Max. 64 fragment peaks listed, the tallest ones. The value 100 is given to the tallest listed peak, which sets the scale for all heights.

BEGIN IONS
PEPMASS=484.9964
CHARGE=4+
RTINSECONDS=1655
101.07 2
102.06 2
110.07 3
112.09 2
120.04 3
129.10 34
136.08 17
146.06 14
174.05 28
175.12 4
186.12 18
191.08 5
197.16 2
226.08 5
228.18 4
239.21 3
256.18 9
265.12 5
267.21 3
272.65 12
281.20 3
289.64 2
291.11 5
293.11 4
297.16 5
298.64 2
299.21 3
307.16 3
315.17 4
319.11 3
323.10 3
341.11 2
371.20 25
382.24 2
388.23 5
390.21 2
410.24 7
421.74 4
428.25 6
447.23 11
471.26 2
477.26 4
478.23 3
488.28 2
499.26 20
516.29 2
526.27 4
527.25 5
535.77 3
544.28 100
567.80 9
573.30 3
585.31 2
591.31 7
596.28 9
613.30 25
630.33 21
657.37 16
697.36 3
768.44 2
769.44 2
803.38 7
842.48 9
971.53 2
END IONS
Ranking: {"RVDQNW[+3.9949]YEGKIPGTNR": 0.90}
Modified residues: oxidation to kynurenine on W6; Elemental formula: C83H129N27O27; Calculated mass: 1935.9551 Da; Share of listed intensity explained: 67%; Bond coverage: 12 of 15; Protein: Sorbin and SH3 domain-containing protein 2 (SORBS2, O94875); Protein positions: 970-985; Taxon: Homo sapiens; Order not shown by the fragments: R1-V2, G9-K10, T14-N15
Identified fragments:
  101.07 immonium Q
  102.06 immonium E
  112.09 immonium R-NH3
  136.08 immonium Y
  175.12 y1
  186.12 internal GK
  228.18 a2
  256.18 b2
  265.12 internal YE-CO
  272.65 y5++
  293.11 internal YE
  297.16 internal EGK-H2O
  298.64 b5-NH3++
  299.21 internal GKI
  307.16 b5++
  315.17 internal EGK
  371.20 b3
  390.21 y3
  421.74 y8++
  428.25 internal EGKI
  447.23 y4
  471.26 a4
  477.26 y9-H2O++
  478.23 internal YEGK
  499.26 b4
  526.27 y5-H2O
  527.25 y5-NH3
  544.28 y5
  567.80 y10++
  585.31 a5
  596.28 b5-NH3
  613.30 b5
  657.37 y6
  803.38 b6
  842.48 y8
  971.53 y9

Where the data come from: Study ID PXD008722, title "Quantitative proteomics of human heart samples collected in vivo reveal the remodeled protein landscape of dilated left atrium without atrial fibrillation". Origin (species): Homo sapiens. Recorded for this sample: material: right atrium biopsy; clinical group: mitral valve regurgitation; fraction: 9. Peptides were generated by digestion with trypsin. The measurements used Q Exactive as the mass spectrometer and HCD for fragmentation.